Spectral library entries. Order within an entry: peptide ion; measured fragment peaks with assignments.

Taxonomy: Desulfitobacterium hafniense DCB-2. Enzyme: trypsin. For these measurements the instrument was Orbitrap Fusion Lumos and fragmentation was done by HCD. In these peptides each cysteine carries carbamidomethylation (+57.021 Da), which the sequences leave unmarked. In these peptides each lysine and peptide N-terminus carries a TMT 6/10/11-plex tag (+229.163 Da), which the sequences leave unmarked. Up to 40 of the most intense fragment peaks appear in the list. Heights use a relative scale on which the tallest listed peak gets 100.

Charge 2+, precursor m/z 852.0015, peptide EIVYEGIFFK
120.082 9 F immonium
136.077 23 Y immonium
169.098 8
178.251 21
188.161 8
230.172 77 tag ion
240.136 8
331.221 35 a1+
350.137 9 internal YEG
359.216 100 b1+
376.279 40 y1+
444.306 25 a2+
472.301 81 b2+
473.259 8
523.349 31 y2+
543.375 16 a3+
571.370 64 b3+
587.304 10
670.418 41 y3+
701.347 40
706.439 8 a4+
734.434 30 b4+
783.502 8 y4+
786.437 10
814.432 30
840.524 31 y5+
863.478 31 b5+
920.500 58 b6+
969.567 17 y6+
977.497 17
1005.588 10 a7+
1033.584 26 b7+
1048.534 17
1132.632 30 y7+
1147.603 12
1180.652 12 b8+
1231.701 16 y8+
1344.784 8 y9+
1544.866 8
1545.866 11
ID confidence: 99%

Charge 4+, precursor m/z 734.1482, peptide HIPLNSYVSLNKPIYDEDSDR
120.082 10
136.077 32 Y immonium
175.120 23 y1+
178.248 19
178.254 93
183.151 15 internal IP-CO
211.146 13 internal IP
230.172 36 tag ion
277.155 22 internal IY
289.189 19 b3++
367.233 37 b1+
373.212 20
374.209 100 internal PIY
375.218 24
377.181 25 y3+
402.754 14 b5++
437.265 9 b6-H2O++
437.767 11
446.271 14 b6++
452.322 12 a2+
476.669 9
480.318 98 b2+
486.292 9
600.335 49
621.255 16 y5+
685.425 10
690.458 11 b4+
713.422 36
790.893 13 y11++
847.440 10 y12++
876.485 50
890.957 40 y13++
891.525 10 b6+
899.344 10 y7+
940.492 28 y14++
995.559 16
1023.554 39
1065.539 9 y16++
1094.591 29
1109.484 38 y9+
ID confidence: 99%

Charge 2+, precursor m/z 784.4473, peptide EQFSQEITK
110.072 9
175.120 11
178.249 11
178.256 12
188.161 11
230.172 100 tag ion
248.645 11
273.214 8
286.153 7
301.164 20
301.210 8
303.180 30
319.175 10
331.220 20 a1+
359.216 38 b1+
376.279 30 y1+
459.280 12 a2+
477.328 27 y2+
487.275 35 b2+
496.283 27
590.412 14 y3+
606.350 13 a3+
634.345 12 b3+
719.457 9 y4+
721.378 9 b4+
722.381 10
849.436 11 b5+
850.439 13
934.547 10 y6+
935.551 15
951.487 13
978.480 22 b6+
979.482 36
1082.620 10
1091.562 8 b7+
1092.567 21
1210.679 9
1410.759 24
1411.756 25
1413.765 19
ID confidence: 99%

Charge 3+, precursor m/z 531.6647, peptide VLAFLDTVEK
120.082 19 F immonium
155.120 2
171.078 2
173.130 11 internal TV-CO
183.115 2 internal TV-H2O
189.089 3 internal DT-CO
199.074 5 internal DT-H2O
201.126 5 internal TV
217.084 4 internal DT
229.121 7 internal LD
230.173 20 tag ion
233.167 3 internal FL-CO
244.160 2 y2-H2O++
261.163 2 internal FL
270.148 5
298.143 2
301.247 7 a1+
312.159 4
329.243 19 b1+
376.191 3 internal FLD
376.280 41 y1+
414.333 2 a2+
442.328 28 b2+
485.371 4 a3+
487.314 12 y2-H2O+
504.322 2
505.324 100 y2+
512.364 2
513.366 78 b3+
604.394 18 y3+
632.441 9 a4+
660.436 68 b4+
705.443 8 y4+
745.527 2 a5+
773.522 11 b5+
802.461 5 y5-H2O+
820.471 7 y5+
888.549 21 b6+
971.587 8 b7-H2O+
989.598 3 b7+
ID confidence: 99%

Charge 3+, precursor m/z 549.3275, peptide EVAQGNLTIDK
101.072 8 Q immonium
158.004 9
169.062 6
172.073 8 internal GN
178.253 16
183.114 7
187.145 23 internal LT-CO
204.009 7
215.141 6 internal LT
230.025 15
230.172 49 tag ion
240.136 9
248.036 39
288.205 11
302.011 7
314.047 14
320.021 58
327.019 10
331.221 7 a1+
348.053 11
351.169 9
355.014 9
359.216 31 b1+
376.279 87 y1+
430.290 9 a2+
445.046 11
458.285 57 b2+
491.307 100 y2+
529.323 78 b3+
546.349 14
604.391 59 y3+
629.387 10 a4+
645.346 14
657.382 42 b4+
705.439 49 y4+
714.404 33 b5+
800.452 17 a6+
828.447 60 b6+
1024.568 7 b8-H2O+
1025.571 8 b8-H2O+ iso1
ID confidence: 99%

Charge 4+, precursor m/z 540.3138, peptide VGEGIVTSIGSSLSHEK
110.072 6 H immonium
161.094 5 internal TS-CO
173.130 18 internal VT-CO
183.115 5 internal VT-H2O
189.089 5 internal TS
201.125 10 internal VT
214.084 8
225.100 5 internal SH
230.173 13 tag ion
270.148 5
321.696 16 y3++
329.242 6 b1+
365.212 13 y4++
376.280 25 y1+
386.264 5 b2+
465.271 6 y6++
487.313 7 a3+
505.324 40 y2+
508.788 8 y7++
515.309 19 b3+
528.294 8 y8-H2O++
537.299 42 y8++
544.335 7 a4+
572.330 100 b4+
593.841 15 y9++
637.358 15 y10++
642.384 30 y3+
657.420 42 a5+
673.379 8
685.415 99 b5+
687.882 13 y11++
729.417 41 y4+
784.485 20 b6+
820.448 5
821.451 5
842.502 9 y5+
929.535 7 y6+
954.555 8 b8-H2O+
1016.567 4 y7+
1073.589 14 y8+
ID confidence: 99%